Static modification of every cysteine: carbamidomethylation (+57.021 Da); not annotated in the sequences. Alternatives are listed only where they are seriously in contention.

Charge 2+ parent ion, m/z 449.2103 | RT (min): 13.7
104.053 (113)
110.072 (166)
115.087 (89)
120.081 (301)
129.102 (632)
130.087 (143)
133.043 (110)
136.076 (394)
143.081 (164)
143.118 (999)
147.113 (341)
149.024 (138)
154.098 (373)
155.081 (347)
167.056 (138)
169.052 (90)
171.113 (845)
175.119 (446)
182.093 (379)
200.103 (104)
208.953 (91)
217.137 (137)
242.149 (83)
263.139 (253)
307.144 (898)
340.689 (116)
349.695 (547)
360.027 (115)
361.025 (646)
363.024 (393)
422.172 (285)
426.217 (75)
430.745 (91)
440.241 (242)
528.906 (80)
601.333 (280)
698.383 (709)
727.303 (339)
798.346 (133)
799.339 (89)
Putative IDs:
1. VAAAYDCK, probability 0.99
Precursor mass error: -0.2 ppm; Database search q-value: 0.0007; Observed mass: 896.406 Da; Order not shown by the fragments: A4-Y5
Peak annotations:
mz,ion
147.113,y1 +K
307.144,y2 +C
422.172,y3 +D
727.303,y6 +AAY
798.346,y7 +A
171.113,b2 +VA
242.149,b3 +A
129.102,y1-H2O
130.087,y1-NH3
143.118,a2
133.043,immonium C(cam)
136.076,immonium Y

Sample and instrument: The sample was sourced from Oryza sativa. Enzyme used for proteolysis: trypsin. MS used: Q Exactive.